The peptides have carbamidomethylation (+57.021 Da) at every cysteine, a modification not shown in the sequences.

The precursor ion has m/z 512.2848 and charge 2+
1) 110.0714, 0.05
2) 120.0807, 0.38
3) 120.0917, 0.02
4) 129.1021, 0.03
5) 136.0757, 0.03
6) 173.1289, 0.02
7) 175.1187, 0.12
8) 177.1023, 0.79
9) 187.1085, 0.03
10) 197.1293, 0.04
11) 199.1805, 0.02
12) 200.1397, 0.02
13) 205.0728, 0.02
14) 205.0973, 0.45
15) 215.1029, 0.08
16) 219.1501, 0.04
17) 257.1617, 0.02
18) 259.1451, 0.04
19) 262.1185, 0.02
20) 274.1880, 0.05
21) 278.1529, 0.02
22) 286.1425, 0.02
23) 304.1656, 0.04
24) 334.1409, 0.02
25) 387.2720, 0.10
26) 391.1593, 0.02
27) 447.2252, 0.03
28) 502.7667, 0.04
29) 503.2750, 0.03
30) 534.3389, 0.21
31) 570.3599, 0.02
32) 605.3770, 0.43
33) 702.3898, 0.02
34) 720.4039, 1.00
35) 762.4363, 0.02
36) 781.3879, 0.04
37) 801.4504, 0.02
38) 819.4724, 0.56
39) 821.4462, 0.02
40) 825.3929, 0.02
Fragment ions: y1 at 175.1187 | y2 at 274.1880 | y3 at 387.2720 | y4 at 534.3389 | y5 at 605.3770 | y6 at 720.4039 | y7 at 819.4724 | b2 at 205.0973 | b3 at 304.1656 | y2-NH3 at 257.1617 | y6-H2O at 702.3898 | a2 at 177.1023 | p-H2O++ at 503.2750 | int VD-CO at 187.1085 | int VD at 215.1029 | int VDA at 286.1425 | int DAF at 334.1409 | int DAFL at 447.2252 | Imm-F at 120.0807
Rank 1: GFVDAFLVR, 0.99
Explained intensity: 89%; Backbone bonds with an ion: 7 of 8; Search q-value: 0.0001; Measured neutral mass: 1022.555 Da; Residues whose order the peaks leave open: G1-F2

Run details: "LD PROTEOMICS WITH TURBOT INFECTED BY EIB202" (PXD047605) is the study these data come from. Source species: Scophthalmus maximus. Sample details: material: liver lipid droplets; time: 48 hours post-injection; treatment: PBS injection (control). Proteolysis: trypsin. Acquisition details: instrument Q Exactive HF, fragmentation HCD.